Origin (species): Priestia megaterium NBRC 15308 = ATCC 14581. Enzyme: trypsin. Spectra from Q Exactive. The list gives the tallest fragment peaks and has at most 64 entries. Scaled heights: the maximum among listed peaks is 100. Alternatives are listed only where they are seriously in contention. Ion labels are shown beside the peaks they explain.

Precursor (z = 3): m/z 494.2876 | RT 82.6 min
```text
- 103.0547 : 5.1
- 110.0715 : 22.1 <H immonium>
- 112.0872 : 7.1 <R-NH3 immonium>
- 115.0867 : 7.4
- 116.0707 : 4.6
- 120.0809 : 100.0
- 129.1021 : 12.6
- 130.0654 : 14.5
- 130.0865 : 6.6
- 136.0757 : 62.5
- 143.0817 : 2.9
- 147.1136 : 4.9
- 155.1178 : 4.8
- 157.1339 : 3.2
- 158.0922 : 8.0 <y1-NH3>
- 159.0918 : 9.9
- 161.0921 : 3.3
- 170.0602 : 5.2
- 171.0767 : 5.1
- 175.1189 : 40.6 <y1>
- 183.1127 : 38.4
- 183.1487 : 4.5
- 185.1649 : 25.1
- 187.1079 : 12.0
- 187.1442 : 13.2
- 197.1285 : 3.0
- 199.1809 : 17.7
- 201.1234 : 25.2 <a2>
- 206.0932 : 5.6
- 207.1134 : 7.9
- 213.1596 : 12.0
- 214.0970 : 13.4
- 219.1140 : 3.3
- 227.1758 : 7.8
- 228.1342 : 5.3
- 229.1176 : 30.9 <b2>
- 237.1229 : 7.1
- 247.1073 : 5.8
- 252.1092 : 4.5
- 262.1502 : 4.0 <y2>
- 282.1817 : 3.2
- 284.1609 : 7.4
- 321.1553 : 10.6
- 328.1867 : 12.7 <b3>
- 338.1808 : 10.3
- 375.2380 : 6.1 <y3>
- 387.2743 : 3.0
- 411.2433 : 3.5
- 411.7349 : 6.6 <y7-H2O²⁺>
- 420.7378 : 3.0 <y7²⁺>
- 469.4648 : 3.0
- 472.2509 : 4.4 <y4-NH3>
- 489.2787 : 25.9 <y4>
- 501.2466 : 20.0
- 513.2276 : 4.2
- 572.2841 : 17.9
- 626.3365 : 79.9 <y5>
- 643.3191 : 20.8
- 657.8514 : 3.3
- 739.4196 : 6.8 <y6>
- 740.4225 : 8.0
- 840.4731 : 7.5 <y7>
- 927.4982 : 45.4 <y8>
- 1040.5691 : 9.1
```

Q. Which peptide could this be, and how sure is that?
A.
1) LDVLLSTIHNLSR, 99%

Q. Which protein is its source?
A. S4 domain protein (BG04_1182, A0A0B6AVE5), residues 183 to 195.